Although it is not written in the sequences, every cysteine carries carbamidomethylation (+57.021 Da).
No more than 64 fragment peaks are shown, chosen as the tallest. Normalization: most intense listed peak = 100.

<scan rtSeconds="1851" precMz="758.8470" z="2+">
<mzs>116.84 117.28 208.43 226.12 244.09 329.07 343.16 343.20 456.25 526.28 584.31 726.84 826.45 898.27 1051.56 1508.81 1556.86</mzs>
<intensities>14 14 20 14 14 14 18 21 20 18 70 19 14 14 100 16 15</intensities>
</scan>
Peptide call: ACSM[+15.9949]PQELPQSPR
Match probability: 0.90
Calculated mass: 1515.6810 Da
Cleavages seen: 3 of 12
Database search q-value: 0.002
Protein match: Ubiquitin carboxyl-terminal hydrolase MINDY-1 (MINDY1, Q8N5J2)
Residues: 93-105
Protein's organism: Homo sapiens
Order not fixed by the main ion series: A1-M4, P5-Q6, E7-L8, P9-R13
Peak assignments: 526.28 y(9)++, 584.31 y(5), 826.45 y(7), 1051.56 y(9)

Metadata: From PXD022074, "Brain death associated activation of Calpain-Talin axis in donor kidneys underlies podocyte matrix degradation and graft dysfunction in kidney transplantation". Material from Homo sapiens was analysed. Experimental condition: run type: fraction series; material: kidney cortex biopsy, pooled; fraction: gel slice 12. For digestion, trypsin was used. Spectrometer: Q Exactive HF.